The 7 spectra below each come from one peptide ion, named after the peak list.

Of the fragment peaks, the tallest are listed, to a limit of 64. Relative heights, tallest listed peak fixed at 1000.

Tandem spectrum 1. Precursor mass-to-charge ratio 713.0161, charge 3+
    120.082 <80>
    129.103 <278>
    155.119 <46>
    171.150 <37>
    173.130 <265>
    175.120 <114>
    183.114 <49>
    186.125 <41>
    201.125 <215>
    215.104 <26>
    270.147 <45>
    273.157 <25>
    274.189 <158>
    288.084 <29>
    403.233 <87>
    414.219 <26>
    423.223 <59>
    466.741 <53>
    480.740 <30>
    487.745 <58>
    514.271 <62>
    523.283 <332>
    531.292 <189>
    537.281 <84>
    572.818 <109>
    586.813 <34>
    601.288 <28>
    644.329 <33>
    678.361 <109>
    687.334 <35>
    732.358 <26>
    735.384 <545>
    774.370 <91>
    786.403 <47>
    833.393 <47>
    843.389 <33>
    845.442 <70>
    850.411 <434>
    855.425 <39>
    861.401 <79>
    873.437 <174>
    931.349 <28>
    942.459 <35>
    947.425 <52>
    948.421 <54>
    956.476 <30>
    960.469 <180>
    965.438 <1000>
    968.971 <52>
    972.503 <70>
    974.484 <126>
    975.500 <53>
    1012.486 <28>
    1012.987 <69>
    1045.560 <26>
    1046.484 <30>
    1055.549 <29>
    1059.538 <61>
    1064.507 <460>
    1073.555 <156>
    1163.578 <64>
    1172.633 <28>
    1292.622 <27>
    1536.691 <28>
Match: LSSGKKEDEVVDDGFQEVR
How sure: high
Modifications: none
Elemental formula: C90H145N25O35
Calculated mass: 2136.0335 Da
Matched intensity: 71%
Protein match: Protein PRRC2C-like (LOC113493000, A0A7E5VE28)
Species: Trichoplusia ni
Annotated peaks:
    120.082 <80> [immonium F]
    129.103 <278> [?]
    155.119 <46> [?]
    171.150 <37> [?]
    173.130 <265> [a2]
    175.120 <114> [y1]
    183.114 <49> [b2-H2O]
    186.125 <41> [int GK]
    201.125 <215> [b2]
    215.104 <26> [int VD]
    270.147 <45> [b3-H2O]
    273.157 <25> [int SGK]
    274.189 <158> [y2]
    288.084 <29> [int DDG]
    403.233 <87> [y3]
    414.219 <26> [b8-H2O^2+]
    423.223 <59> [b8^2+]
    466.741 <53> [?]
    480.740 <30> [?]
    487.745 <58> [b9^2+]
    514.271 <62> [y4-NH3]
    523.283 <332> [?]
    531.292 <189> [y4]
    537.281 <84> [b10^2+]
    572.818 <109> [?]
    586.813 <34> [b11^2+]
    601.288 <28> [?]
    644.329 <33> [b12^2+]
    678.361 <109> [y5]
    687.334 <35> [?]
    732.358 <26> [?]
    735.384 <545> [y6]
    774.370 <91> [?]
    786.403 <47> [?]
    833.393 <47> [?]
    843.389 <33> [?]
    845.442 <70> [b8]
    850.411 <434> [y7]
    855.425 <39> [?]
    861.401 <79> [?]
    873.437 <174> [?]
    931.349 <28> [?]
    942.459 <35> [?]
    947.425 <52> [y8-H2O]
    948.421 <54> [y8-H2O isotope]
    956.476 <30> [b9-H2O]
    960.469 <180> [?]
    965.438 <1000> [y8]
    968.971 <52> [y17^2+]
    972.503 <70> [?]
    974.484 <126> [b9]
    975.500 <53> [?]
    1012.486 <28> [y18^2+]
    1012.987 <69> [?]
    1045.560 <26> [a10]
    1046.484 <30> [?]
    1055.549 <29> [b10-H2O]
    1059.538 <61> [?]
    1064.507 <460> [y9]
    1073.555 <156> [b10]
    1163.578 <64> [y10]
    1172.633 <28> [b11]
    1292.622 <27> [y11]
    1536.691 <28> [y13]

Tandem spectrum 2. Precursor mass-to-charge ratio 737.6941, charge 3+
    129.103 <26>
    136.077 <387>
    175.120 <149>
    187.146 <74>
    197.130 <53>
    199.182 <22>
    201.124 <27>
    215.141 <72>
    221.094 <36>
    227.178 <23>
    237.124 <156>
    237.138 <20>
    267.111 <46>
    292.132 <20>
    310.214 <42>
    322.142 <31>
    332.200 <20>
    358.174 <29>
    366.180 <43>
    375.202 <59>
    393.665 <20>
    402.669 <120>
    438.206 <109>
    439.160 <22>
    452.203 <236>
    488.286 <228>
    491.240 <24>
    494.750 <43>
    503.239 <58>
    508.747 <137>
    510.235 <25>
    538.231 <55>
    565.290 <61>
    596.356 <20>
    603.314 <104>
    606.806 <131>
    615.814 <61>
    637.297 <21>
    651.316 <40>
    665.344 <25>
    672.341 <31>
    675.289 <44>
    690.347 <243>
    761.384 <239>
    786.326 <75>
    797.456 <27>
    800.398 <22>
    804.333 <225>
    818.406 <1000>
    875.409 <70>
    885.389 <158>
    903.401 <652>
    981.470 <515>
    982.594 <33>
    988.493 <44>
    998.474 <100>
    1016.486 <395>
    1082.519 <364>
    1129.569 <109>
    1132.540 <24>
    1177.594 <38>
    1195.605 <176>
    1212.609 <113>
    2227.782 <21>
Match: EHVHGDEVILTYGASDLAER
How sure: high
Modifications: none
Elemental formula: C95H147N27O34
Calculated mass: 2210.0604 Da
Matched intensity: 91%
Protein match: Translation initiation factor eIF2B subunit beta (LOC113492244, A0A7E5VAX0)
Species: Trichoplusia ni
Annotated peaks:
    129.103 <26> [?]
    136.077 <387> [immonium Y]
    175.120 <149> [y1]
    187.146 <74> [int LT-CO]
    197.130 <53> [int LT-H2O]
    199.182 <22> [int IL-CO]
    201.124 <27> [?]
    215.141 <72> [int LT]
    221.094 <36> [int YG]
    227.178 <23> [int IL]
    237.124 <156> [?]
    237.138 <20> [int HV]
    267.111 <46> [b2]
    292.132 <20> [int YGA]
    310.214 <42> [?]
    322.142 <31> [int TYG]
    332.200 <20> [?]
    358.174 <29> [y3-NH3]
    366.180 <43> [b3]
    375.202 <59> [y3]
    393.665 <20> [b7-H2O^2+]
    402.669 <120> [b7^2+]
    438.206 <109> [?]
    439.160 <22> [int HGDE]
    452.203 <236> [b8^2+]
    488.286 <228> [y4]
    491.240 <24> [y9^2+]
    494.750 <43> [?]
    503.239 <58> [b4]
    508.747 <137> [b9^2+]
    510.235 <25> [?]
    538.231 <55> [?]
    565.290 <61> [b10^2+]
    596.356 <20> [?]
    603.314 <104> [y5]
    606.806 <131> [b11-H2O^2+]
    615.814 <61> [b11^2+]
    637.297 <21> [?]
    651.316 <40> [?]
    665.344 <25> [?]
    672.341 <31> [y6-H2O]
    675.289 <44> [b6]
    690.347 <243> [y6]
    761.384 <239> [y7]
    786.326 <75> [b7-H2O]
    797.456 <27> [?]
    800.398 <22> [y8-H2O]
    804.333 <225> [b7]
    818.406 <1000> [y8]
    875.409 <70> [a8]
    885.389 <158> [b8-H2O]
    903.401 <652> [b8]
    981.470 <515> [y9]
    982.594 <33> [?]
    988.493 <44> [a9]
    998.474 <100> [b9-H2O]
    1016.486 <395> [b9]
    1082.519 <364> [y10]
    1129.569 <109> [b10]
    1132.540 <24> [?]
    1177.594 <38> [y11-H2O]
    1195.605 <176> [y11]
    1212.609 <113> [b11-H2O]
    2227.782 <21> [?]

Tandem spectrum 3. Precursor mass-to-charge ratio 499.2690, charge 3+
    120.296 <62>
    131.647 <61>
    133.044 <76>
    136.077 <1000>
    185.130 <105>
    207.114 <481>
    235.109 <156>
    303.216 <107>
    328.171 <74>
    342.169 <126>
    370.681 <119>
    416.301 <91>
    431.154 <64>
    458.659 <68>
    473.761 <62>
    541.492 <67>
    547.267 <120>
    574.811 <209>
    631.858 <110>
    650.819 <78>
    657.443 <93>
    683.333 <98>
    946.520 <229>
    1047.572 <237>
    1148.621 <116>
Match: YALTTC[Carbamidomethyl]EQIIRK
How sure: high
Modifications: carbamidomethylation on C6
Elemental formula: C65H110N18O20S
Calculated mass: 1494.7864 Da
Matched intensity: 74%
Protein match: CCR4-NOT transcription complex subunit 1 (LOC113504324, A0A7E5WNX7)
Species: Trichoplusia ni
Annotated peaks:
    120.296 <62> [?]
    131.647 <61> [?]
    133.044 <76> [immonium C(cam)]
    136.077 <1000> [immonium Y]
    185.130 <105> [int AL]
    207.114 <481> [a2]
    235.109 <156> [b2]
    303.216 <107> [y2]
    328.171 <74> [?]
    342.169 <126> [?]
    370.681 <119> [?]
    416.301 <91> [y3]
    431.154 <64> [?]
    458.659 <68> [?]
    473.761 <62> [y7^2+]
    541.492 <67> [?]
    547.267 <120> [?]
    574.811 <209> [y9^2+]
    631.858 <110> [?]
    650.819 <78> [?]
    657.443 <93> [y5]
    683.333 <98> [?]
    946.520 <229> [y7]
    1047.572 <237> [y8]
    1148.621 <116> [y9]

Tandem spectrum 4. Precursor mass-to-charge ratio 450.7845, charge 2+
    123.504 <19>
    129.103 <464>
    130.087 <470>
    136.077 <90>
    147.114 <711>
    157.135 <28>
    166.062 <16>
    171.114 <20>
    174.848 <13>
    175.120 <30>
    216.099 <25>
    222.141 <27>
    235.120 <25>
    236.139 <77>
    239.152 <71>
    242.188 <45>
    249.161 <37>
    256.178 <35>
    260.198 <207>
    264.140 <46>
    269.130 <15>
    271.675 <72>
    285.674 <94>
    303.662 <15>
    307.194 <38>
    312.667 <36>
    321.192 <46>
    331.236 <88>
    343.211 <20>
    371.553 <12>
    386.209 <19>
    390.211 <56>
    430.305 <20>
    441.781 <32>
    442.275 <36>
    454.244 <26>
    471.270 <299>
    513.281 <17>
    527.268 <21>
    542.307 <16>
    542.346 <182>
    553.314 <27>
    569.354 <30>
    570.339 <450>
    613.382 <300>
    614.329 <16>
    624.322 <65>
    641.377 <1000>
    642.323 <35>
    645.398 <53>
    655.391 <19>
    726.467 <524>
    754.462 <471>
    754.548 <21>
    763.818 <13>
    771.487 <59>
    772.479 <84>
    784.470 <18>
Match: VRSQVALK
How sure: high
Modifications: none
Elemental formula: C39H73N13O11
Calculated mass: 899.5553 Da
Matched intensity: 86%
Protein match: 60S ribosomal protein L44 (LOC113497181, A0A7E5VVU2)
Species: Trichoplusia ni
Annotated peaks:
    123.504 <19> [?]
    129.103 <464> [y1-H2O]
    130.087 <470> [y1-NH3]
    136.077 <90> [?]
    147.114 <711> [y1]
    157.135 <28> [?]
    166.062 <16> [?]
    171.114 <20> [int VA]
    174.848 <13> [?]
    175.120 <30> [?]
    216.099 <25> [int SQ]
    222.141 <27> [?]
    235.120 <25> [?]
    236.139 <77> [b4^2+]
    239.152 <71> [b2-NH3]
    242.188 <45> [y2-H2O]
    249.161 <37> [?]
    256.178 <35> [b2]
    260.198 <207> [y2]
    264.140 <46> [?]
    269.130 <15> [?]
    271.675 <72> [?]
    285.674 <94> [b5^2+]
    303.662 <15> [?]
    307.194 <38> [?]
    312.667 <36> [?]
    321.192 <46> [b6^2+]
    331.236 <88> [y3]
    343.211 <20> [b3]
    371.553 <12> [?]
    386.209 <19> [int SQVA]
    390.211 <56> [?]
    430.305 <20> [y4]
    441.781 <32> [prec-H2O^2+]
    442.275 <36> [prec-NH3^2+]
    454.244 <26> [b4-NH3]
    471.270 <299> [b4]
    513.281 <17> [?]
    527.268 <21> [?]
    542.307 <16> [?]
    542.346 <182> [a5]
    553.314 <27> [b5-NH3]
    569.354 <30> [?]
    570.339 <450> [b5]
    613.382 <300> [a6]
    614.329 <16> [?]
    624.322 <65> [?]
    641.377 <1000> [b6]
    642.323 <35> [?]
    645.398 <53> [y6]
    655.391 <19> [?]
    726.467 <524> [a7]
    754.462 <471> [b7]
    754.548 <21> [?]
    763.818 <13> [?]
    771.487 <59> [?]
    772.479 <84> [?]
    784.470 <18> [y7-NH3]

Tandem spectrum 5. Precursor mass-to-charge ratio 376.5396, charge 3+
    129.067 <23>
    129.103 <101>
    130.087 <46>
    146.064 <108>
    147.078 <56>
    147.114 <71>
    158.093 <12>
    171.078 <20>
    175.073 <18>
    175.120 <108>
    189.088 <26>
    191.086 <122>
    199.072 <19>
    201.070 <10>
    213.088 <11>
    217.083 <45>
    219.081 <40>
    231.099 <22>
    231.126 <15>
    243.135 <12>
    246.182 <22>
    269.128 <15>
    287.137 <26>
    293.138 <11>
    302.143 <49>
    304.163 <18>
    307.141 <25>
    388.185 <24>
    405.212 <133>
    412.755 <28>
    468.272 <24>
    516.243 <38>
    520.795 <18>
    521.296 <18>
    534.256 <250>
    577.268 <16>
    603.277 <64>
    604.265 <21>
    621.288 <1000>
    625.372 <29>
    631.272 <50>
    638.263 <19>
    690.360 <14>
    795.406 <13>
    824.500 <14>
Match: SSEAKHEIVK
How sure: fairly high
Modifications: none
Elemental formula: C48H82N14O17
Calculated mass: 1126.5982 Da
Matched intensity: 16%
Protein match: Zinc finger protein 608-like isoform X1 (LOC113505134, A0A7E5WT87)
Species: Trichoplusia ni
Annotated peaks:
    129.067 <23> [?]
    129.103 <101> [y1-H2O]
    130.087 <46> [y1-NH3]
    146.064 <108> [?]
    147.078 <56> [a2]
    147.114 <71> [y1]
    158.093 <12> [?]
    171.078 <20> [?]
    175.073 <18> [b2]
    175.120 <108> [?]
    189.088 <26> [?]
    191.086 <122> [?]
    199.072 <19> [?]
    201.070 <10> [?]
    213.088 <11> [?]
    217.083 <45> [?]
    219.081 <40> [?]
    231.099 <22> [?]
    231.126 <15> [?]
    243.135 <12> [?]
    246.182 <22> [y2]
    269.128 <15> [?]
    287.137 <26> [?]
    293.138 <11> [?]
    302.143 <49> [?]
    304.163 <18> [?]
    307.141 <25> [?]
    388.185 <24> [?]
    405.212 <133> [?]
    412.755 <28> [y7^2+]
    468.272 <24> [y8-H2O^2+]
    516.243 <38> [?]
    520.795 <18> [y9^2+]
    521.296 <18> [y9^2+ isotope]
    534.256 <250> [?]
    577.268 <16> [?]
    603.277 <64> [?]
    604.265 <21> [?]
    621.288 <1000> [?]
    625.372 <29> [y5]
    631.272 <50> [?]
    638.263 <19> [?]
    690.360 <14> [?]
    795.406 <13> [?]
    824.500 <14> [y7]

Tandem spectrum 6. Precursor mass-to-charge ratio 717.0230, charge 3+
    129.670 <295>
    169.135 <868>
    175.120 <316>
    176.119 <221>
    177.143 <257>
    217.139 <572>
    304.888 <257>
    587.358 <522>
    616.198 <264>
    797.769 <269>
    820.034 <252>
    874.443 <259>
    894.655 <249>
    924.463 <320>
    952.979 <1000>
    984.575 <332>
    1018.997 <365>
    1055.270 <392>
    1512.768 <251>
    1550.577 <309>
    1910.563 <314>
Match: LMGTSFFHEDHFLGLLER
How sure: fairly high
Modifications: none
Elemental formula: C99H145N25O27S
Calculated mass: 2148.0462 Da
Matched intensity: 42%
Protein match: (E3-independent) E2 ubiquitin-conjugating enzyme (LOC113508721, A0A7E5X590)
Species: Trichoplusia ni
Annotated peaks:
    129.670 <295> [?]
    169.135 <868> [?]
    175.120 <316> [y1]
    176.119 <221> [?]
    177.143 <257> [?]
    217.139 <572> [a2]
    304.888 <257> [?]
    587.358 <522> [y5]
    616.198 <264> [?]
    797.769 <269> [?]
    820.034 <252> [?]
    874.443 <259> [?]
    894.655 <249> [?]
    924.463 <320> [y15^2+]
    952.979 <1000> [y16^2+]
    984.575 <332> [y8]
    1018.997 <365> [?]
    1055.270 <392> [?]
    1512.768 <251> [y12]
    1550.577 <309> [?]
    1910.563 <314> [?]

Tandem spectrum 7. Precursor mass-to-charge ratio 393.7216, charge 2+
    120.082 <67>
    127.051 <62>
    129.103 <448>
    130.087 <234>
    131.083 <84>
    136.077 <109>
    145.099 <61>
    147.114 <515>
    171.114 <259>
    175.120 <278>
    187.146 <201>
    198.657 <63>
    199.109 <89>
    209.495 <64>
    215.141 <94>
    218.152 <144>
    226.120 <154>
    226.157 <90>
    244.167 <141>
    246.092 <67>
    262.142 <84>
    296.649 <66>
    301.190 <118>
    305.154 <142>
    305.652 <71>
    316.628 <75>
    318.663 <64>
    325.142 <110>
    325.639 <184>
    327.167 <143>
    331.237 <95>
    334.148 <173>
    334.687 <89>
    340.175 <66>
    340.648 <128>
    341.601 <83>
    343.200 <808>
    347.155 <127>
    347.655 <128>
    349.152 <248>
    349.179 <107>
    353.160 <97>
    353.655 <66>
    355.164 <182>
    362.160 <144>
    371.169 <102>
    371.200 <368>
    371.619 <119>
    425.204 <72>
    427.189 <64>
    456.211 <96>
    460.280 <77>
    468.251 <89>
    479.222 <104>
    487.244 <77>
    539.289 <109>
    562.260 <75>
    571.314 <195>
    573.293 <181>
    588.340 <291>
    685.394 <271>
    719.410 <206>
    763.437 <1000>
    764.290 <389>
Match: TPQEIAK
How sure: high
Modifications: none
Elemental formula: C34H59N9O12
Calculated mass: 785.4283 Da
Matched intensity: 39%
Protein match: Conserved oligomeric Golgi complex subunit 5 (LOC113493798, A0A7E5VH32)
Species: Trichoplusia ni
Annotated peaks:
    120.082 <67> [?]
    127.051 <62> [?]
    129.103 <448> [y1-H2O]
    130.087 <234> [y1-NH3]
    131.083 <84> [?]
    136.077 <109> [?]
    145.099 <61> [?]
    147.114 <515> [y1]
    171.114 <259> [a2]
    175.120 <278> [?]
    187.146 <201> [?]
    198.657 <63> [?]
    199.109 <89> [b2]
    209.495 <64> [?]
    215.141 <94> [?]
    218.152 <144> [y2]
    226.120 <154> [?]
    226.157 <90> [?]
    244.167 <141> [?]
    246.092 <67> [?]
    262.142 <84> [?]
    296.649 <66> [?]
    301.190 <118> [?]
    305.154 <142> [?]
    305.652 <71> [?]
    316.628 <75> [?]
    318.663 <64> [?]
    325.142 <110> [?]
    325.639 <184> [?]
    327.167 <143> [b3]
    331.237 <95> [y3]
    334.148 <173> [?]
    334.687 <89> [y6-NH3^2+]
    340.175 <66> [?]
    340.648 <128> [?]
    341.601 <83> [?]
    343.200 <808> [y6^2+]
    347.155 <127> [?]
    347.655 <128> [?]
    349.152 <248> [?]
    349.179 <107> [?]
    353.160 <97> [?]
    353.655 <66> [?]
    355.164 <182> [int PQE]
    362.160 <144> [?]
    371.169 <102> [?]
    371.200 <368> [?]
    371.619 <119> [?]
    425.204 <72> [?]
    427.189 <64> [?]
    456.211 <96> [b4]
    460.280 <77> [y4]
    468.251 <89> [int PQEI]
    479.222 <104> [?]
    487.244 <77> [?]
    539.289 <109> [int PQEIA]
    562.260 <75> [?]
    571.314 <195> [y5-NH3]
    573.293 <181> [?]
    588.340 <291> [y5]
    685.394 <271> [y6]
    719.410 <206> [?]
    763.437 <1000> [?]
    764.290 <389> [?]

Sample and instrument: In terms of species, the sample is from Trichoplusia ni. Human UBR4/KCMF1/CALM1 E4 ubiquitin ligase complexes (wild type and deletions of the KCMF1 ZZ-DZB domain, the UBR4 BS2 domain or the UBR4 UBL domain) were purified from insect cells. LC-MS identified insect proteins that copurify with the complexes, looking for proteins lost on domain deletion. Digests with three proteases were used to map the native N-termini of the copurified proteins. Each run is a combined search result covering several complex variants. Proteins were digested with trypsin. Measured on Orbitrap Exploris 480 (HCD).